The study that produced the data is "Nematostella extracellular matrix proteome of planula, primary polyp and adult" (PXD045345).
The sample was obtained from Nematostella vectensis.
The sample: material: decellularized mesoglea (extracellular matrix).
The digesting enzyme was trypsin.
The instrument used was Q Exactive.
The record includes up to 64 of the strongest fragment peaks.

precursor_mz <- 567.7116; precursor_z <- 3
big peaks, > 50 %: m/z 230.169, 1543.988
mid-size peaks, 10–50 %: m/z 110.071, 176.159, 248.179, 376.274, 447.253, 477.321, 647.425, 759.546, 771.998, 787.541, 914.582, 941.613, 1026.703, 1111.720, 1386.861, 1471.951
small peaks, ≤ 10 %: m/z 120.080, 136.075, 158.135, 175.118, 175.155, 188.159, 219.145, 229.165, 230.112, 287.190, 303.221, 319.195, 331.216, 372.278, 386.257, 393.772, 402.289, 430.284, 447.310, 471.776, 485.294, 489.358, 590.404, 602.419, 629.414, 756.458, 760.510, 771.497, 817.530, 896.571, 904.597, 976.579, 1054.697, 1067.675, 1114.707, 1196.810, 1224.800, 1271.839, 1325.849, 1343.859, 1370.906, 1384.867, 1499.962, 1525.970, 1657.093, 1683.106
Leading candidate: (tmt)-TVK(tmt)PGLGITK(tmt) (99%)
Chemical formula: C70[13C]12H144N15[15N]3O19 | Calculated mass: 1700.1169 Da | Mass error: -2.3 ppm | Matched intensity: 49% | Cleavages seen: 9 of 9 | Protein's organism: Nematostella vectensis | Neutral mass: 1700.113 Da
Fragment annotation:
  230.169 cleaved tag
  287.190 y3-NH3++
  303.221 a1
  331.216 b1
  376.274 y1
  402.289 a2
  430.284 b2
  477.321 y2
  590.404 y3
  629.414 y4-H2O
  647.425 y4
  759.546 a3
  760.510 y5
  787.541 b3
  817.530 y6
  896.571 y7-H2O
  914.582 y7
  941.613 b5
  1026.703 a6
  1054.697 b6
  1111.720 b7
  1196.810 a8
  1224.800 b8
  1271.839 y8
  1325.849 b9
  1370.906 y9